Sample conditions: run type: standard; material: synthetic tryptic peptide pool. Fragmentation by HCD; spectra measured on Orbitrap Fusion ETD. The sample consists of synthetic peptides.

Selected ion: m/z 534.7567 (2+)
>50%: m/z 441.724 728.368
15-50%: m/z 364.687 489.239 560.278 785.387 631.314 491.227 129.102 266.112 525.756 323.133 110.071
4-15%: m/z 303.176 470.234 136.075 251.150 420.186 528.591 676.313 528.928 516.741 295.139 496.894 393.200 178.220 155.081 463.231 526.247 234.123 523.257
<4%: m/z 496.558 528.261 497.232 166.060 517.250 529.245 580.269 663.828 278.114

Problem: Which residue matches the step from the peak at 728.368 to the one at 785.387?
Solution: Taking the difference yields 57.019, in agreement with glycine (G), residue mass 57.021.

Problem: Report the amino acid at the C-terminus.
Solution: That is arginine (R).

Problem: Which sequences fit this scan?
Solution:
  EGPGPAAGEQR (99%)

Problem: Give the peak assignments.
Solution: 303.176 (y2 +QR), 489.239 (y4 +GE), 560.278 (y5 +A), 631.314 (y6 +A), 728.368 (y7 +P), 364.687 (y7(2+)), 785.387 (y8 +G), 393.200 (y8(2+)), 441.724 (y9(2+) +P), 470.234 (y10(2+) +G), 580.269 (b7), 266.112 (b3-H2O), 323.133 (b4-H2O), 420.186 (b5-H2O), 491.227 (b6-H2O), 526.247 (precursor-NH3(2+)), 155.081 (int GP)

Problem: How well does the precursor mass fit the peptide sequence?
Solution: The error is -0.7 ppm, given a calculated m/z of 534.7571.